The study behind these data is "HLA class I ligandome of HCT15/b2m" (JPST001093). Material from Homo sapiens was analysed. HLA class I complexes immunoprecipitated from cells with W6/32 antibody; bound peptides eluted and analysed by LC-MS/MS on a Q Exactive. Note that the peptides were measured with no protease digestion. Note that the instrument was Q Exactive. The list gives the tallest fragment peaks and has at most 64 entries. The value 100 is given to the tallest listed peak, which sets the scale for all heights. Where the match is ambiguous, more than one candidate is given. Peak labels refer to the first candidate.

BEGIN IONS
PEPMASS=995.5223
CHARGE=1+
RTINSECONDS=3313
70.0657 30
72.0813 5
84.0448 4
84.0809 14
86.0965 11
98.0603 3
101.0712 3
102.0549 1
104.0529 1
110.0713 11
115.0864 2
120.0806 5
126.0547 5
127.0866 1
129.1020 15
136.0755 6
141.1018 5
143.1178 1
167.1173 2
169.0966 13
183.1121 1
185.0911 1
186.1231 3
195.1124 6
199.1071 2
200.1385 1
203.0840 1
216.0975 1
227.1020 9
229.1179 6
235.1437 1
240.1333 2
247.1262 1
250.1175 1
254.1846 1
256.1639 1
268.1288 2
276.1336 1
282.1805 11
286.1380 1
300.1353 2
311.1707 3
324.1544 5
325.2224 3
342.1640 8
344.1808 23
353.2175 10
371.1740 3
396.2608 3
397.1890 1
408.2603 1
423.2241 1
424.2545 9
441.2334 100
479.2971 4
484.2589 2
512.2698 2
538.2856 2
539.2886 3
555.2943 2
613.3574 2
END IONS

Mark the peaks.
70.0657 immonium P, 72.0813 immonium V, 84.0448 immonium E-H2O, 86.0965 immonium L/I, 102.0549 immonium E, 104.0529 immonium M, 141.1018 int. PA-CO, 167.1173 int. PP-CO, 169.0966 int. PA, 195.1124 int. PP, 199.1071 int. PE-CO, 203.0840 b2, 227.1020 int. PE, 229.1179 y2-H2O, 247.1262 y2, 256.1639 int. ALA, 282.1805 int. PAL, 300.1353 b3, 324.1544 int. PPE, 344.1808 y3, 353.2175 int. PALA, 371.1740 b4, 423.2241 y4-H2O, 441.2334 y4, 484.2589 b5, 512.2698 y5, 555.2943 b6

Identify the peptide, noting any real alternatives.
AMPALAPPEV - 0.99

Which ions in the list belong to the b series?
b2, b3, b4, b5 and b6.

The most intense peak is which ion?
m/z 441.2334 is identified as y4, representing the last 4 residues (PPEV), charge 1+.

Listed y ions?
y2, y3, y4 and y5.

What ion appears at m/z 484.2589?
The peak at m/z 484.2589 is assigned to b5, which represents the first 5 residues (AMPAL), charge 1+.